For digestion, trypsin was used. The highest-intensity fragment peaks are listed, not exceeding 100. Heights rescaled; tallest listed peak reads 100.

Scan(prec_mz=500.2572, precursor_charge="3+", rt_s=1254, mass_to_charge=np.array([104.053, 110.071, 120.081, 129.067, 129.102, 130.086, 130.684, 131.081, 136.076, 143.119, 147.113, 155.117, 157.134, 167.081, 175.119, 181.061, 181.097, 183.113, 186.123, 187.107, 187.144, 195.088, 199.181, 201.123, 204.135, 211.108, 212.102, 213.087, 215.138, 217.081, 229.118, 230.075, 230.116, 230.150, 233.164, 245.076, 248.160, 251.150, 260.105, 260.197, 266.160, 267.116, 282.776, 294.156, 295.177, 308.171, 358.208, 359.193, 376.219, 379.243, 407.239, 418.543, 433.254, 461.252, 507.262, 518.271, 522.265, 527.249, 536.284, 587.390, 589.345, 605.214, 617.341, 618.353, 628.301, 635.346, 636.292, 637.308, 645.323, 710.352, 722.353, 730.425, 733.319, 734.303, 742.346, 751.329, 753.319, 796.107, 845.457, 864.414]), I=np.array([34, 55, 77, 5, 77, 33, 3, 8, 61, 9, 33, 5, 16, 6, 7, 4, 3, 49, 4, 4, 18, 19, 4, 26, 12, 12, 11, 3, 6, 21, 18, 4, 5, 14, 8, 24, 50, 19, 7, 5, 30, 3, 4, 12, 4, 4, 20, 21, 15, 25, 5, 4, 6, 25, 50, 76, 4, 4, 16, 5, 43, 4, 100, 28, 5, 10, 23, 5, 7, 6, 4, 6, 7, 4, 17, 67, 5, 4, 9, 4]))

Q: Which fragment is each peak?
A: 147.11 (y_1 +K) | 248.16 (y_2 +T) | 376.22 (y_3 +Q) | 507.26 (y_4 +M) | 751.33 (y_6 +DE) | 864.41 (y_7 +I) | 229.12 (b_2 +EV) | 536.28 (b_5 +IHG) | 635.35 (b_6 +V) | 129.10 (y_1-H2O) | 130.09 (y_1-NH3) | 230.15 (y_2-H2O) | 358.21 (y_3-H2O) | 359.19 (y_3-NH3) | 733.32 (y_6-H2O) | 734.30 (y_6-NH3) | 211.11 (b_2-H2O) | 461.25 (b_4-H2O) | 518.27 (b_5-H2O) | 617.34 (b_6-H2O) | 730.43 (b_7-H2O) | 845.46 (b_8-H2O) | 201.12 (a_2) | 195.09 (HG internal) | 212.10 (QT-H2O internal) | 217.08 (DE-CO internal) | 230.12 (QT internal) | 245.08 (DE internal) | 251.15 (IH internal) | 260.11 (MQ internal) | 294.16 (HGV internal) | 308.17 (IHG internal) | 407.24 (VIHG internal) | 104.05 (immonium M) | 110.07 (immonium H)

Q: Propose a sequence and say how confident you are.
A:
  EVIHGVIDEMQTK [99%]

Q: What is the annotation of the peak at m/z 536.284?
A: The annotation at m/z 536.284 is b_5, which stands for the first 5 residues (EVIHG), charge 1+.

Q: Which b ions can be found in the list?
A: b2, b5 and b6.

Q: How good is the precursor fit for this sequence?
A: The theoretical m/z is 500.2572, which gives an error of 0.0 ppm.

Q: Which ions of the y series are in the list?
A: y1, y2, y3, y4, y6 and y7.